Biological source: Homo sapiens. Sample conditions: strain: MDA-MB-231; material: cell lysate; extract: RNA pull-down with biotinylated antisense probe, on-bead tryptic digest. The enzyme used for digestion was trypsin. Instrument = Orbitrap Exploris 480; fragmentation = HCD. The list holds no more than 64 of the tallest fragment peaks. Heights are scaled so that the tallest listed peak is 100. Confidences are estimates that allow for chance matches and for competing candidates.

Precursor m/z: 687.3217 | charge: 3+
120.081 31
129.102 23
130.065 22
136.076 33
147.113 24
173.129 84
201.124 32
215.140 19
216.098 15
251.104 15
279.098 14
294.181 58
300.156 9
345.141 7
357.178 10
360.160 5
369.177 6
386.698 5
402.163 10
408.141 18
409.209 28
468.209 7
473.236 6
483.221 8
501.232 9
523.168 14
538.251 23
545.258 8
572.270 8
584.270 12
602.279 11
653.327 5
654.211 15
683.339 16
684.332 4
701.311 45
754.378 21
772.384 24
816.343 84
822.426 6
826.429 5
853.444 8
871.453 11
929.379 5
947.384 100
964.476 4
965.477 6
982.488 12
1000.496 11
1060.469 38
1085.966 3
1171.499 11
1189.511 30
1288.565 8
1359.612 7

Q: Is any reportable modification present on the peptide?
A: No, none to report.

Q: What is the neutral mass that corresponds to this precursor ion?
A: 2058.943 Da = 3 × (m/z − 1.00728).

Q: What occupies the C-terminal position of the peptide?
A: Lysine, i.e. K.

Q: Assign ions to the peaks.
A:
147.113  y1
294.181  y2
409.209  y3
538.251  y4
701.311  y5
816.343  y6
947.384  y7
1060.469  y8
1189.511  y9
1359.612  y11
201.124  b2
545.258  b5
602.279  b6
772.384  b8
871.453  b9
1000.496  b10
129.102  y1-H2O
929.379  y7-H2O
1171.499  y9-H2O
584.270  b6-H2O
683.339  b7-H2O
754.378  b8-H2O
853.444  b9-H2O
982.488  b10-H2O
173.129  a2
216.098  int. SQ
251.104  int. DY-CO
279.098  int. DY
300.156  int. AVE
345.141  int. SQE
357.178  int. EGVA
360.160  int. IMD
402.163  int. SQEG
408.141  int. DYE
523.168  int. DYED
120.081  immonium F
136.076  immonium Y

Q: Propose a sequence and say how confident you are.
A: SLSQEGVAVEIMDYEDFK
Confidence: 0.99

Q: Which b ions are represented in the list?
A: b2, b5, b6, b8, b9 and b10.

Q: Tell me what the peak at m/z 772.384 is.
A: The annotation at m/z 772.384 is b8, which stands for the first 8 residues (SLSQEGVA), charge 1+.

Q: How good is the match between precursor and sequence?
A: Error in ppm: -1.1 (calculated m/z 687.3225).

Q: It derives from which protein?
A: DNA dC->dU-editing enzyme APOBEC-3C (APOBEC3C, Q9NRW3), residues 137 to 154.